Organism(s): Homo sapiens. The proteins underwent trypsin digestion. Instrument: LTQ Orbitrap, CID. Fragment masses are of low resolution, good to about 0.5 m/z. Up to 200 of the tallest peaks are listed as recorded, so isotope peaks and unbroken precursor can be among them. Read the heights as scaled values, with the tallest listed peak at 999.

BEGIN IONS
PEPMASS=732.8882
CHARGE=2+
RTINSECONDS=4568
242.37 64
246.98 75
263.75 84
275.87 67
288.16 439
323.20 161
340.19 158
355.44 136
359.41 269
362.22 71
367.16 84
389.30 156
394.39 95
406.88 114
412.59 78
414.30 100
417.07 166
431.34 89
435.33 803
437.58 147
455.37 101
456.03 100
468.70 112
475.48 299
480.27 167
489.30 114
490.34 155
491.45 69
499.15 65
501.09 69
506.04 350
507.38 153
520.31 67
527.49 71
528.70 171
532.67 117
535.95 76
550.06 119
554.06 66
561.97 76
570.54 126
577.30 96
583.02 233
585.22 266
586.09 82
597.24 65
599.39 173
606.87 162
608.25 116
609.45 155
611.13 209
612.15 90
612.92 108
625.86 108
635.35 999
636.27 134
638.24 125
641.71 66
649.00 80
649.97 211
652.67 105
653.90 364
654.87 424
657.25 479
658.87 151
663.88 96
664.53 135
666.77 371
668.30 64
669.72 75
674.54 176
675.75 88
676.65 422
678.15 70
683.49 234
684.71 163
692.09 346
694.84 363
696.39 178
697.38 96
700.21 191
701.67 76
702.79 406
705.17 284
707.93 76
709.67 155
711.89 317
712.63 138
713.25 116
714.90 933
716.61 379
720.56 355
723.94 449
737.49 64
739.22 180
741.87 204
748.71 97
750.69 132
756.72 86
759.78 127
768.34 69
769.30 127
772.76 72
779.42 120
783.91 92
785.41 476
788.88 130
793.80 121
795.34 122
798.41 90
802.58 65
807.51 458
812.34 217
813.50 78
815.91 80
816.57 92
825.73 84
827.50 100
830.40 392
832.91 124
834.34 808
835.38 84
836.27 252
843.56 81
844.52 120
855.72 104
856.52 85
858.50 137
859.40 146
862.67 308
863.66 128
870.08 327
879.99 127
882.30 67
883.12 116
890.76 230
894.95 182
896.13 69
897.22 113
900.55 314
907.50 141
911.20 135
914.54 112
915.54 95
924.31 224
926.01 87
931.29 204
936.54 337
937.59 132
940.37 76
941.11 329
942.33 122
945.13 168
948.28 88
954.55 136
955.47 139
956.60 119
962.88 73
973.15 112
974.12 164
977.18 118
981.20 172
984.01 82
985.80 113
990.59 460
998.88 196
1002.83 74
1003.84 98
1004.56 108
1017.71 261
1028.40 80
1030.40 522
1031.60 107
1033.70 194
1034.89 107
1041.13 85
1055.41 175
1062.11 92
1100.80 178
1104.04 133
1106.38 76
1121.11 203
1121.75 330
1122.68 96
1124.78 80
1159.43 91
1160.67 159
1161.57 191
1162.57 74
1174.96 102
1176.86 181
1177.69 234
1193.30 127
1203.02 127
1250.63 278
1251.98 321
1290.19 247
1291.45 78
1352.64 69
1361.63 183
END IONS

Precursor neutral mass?
The calculation (m/z − 1.00728) × 2 returns 1463.762 Da.

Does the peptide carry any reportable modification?
No modifications to list.

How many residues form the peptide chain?
12 residues long.

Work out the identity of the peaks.
288.16 is y2 +LR, 435.33 is y3 +F, 635.35 is y5 +EA, 862.67 is y7 +QV, 990.59 is y8 +Q, 1121.75 is y9 +M, 1250.63 is y10 +E, 676.65 is y11^2 +T, 830.40 is b7, 1030.40 is b9 +EA, 1177.69 is b10 +F, 585.22 is b5-H2O, 723.94 is prec-H2O^2, 586.09 is b5-H2O isotope, 636.27 is y5 isotope, 863.66 is y7 isotope, 1122.68 is y9 isotope

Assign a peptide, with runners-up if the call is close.
ITEMQQVEAFLR (prob. 0.99)